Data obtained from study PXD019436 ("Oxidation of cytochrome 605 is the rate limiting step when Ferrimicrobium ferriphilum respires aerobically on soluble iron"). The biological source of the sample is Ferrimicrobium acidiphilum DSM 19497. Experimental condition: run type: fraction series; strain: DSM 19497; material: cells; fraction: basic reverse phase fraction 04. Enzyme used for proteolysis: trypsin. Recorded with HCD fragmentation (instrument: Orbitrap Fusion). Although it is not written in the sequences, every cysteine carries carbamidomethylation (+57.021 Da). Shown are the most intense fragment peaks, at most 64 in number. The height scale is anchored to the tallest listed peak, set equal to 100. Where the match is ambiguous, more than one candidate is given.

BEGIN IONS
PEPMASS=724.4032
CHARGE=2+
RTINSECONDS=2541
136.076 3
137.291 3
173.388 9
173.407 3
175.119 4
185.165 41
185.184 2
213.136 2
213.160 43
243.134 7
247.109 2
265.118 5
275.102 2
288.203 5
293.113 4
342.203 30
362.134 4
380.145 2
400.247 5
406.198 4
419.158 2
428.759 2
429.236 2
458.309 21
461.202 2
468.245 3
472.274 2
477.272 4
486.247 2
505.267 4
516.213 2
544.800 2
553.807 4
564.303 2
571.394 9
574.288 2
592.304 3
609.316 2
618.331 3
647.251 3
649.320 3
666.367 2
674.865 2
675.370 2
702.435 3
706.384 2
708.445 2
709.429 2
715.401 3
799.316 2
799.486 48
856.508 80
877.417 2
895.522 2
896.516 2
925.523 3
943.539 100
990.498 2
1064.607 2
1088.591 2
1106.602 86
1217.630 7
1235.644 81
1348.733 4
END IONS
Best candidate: VLEYSGPMLGLLR (firm, 99%)
Molecular formula: C66H110N16O18S; Calculated monoisotopic mass: 1446.7905 Da; Mass error: +0.9 ppm; Intensity explained: 93%; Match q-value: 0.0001; Source protein: Formate hydrogenlyase subunit 4 (hycD2, A0A0D8FTU0); Order taken from the database: G10-L11
Ions assigned: 943.54 y9+ | 1106.60 y10+ | 1235.64 y11+ | 856.51 y8+ | 799.49 y7+ | 213.16 b2+ | 185.17 a2+ | 342.20 b3+ | 458.31 y4+ | 571.39 y5+ | 1217.63 y11-H2O+ | 243.13 internal-LE | 400.25 y7++ | 265.12 internal-EY-CO | 288.20 y2+ | 477.27 a4+ | 553.81 y10++ | 362.13 internal-EYS-H2O | 505.27 b4+ | 406.20 internal-LEY | 175.12 y1+ | 293.11 internal-EY | 1348.73 y12+ | 715.40 precursor-H2O++ | 136.08 immonium Y | 649.32 b6+ | 925.52 y9-H2O+ | 618.33 y11++ | 702.44 y6+ | 592.30 b5+ | 675.37 y12++ isotope | 472.27 y9++ | 428.76 y8++ | 877.42 b8+ | 275.10 internal-EY-H2O | 990.50 b9+ | 544.80 y10-H2O++ | 564.30 a5+ | 1088.59 y10-H2O+ | 674.87 y12++ | 380.15 internal-EYS | 609.32 y11-H2O++ | 574.29 b5-H2O+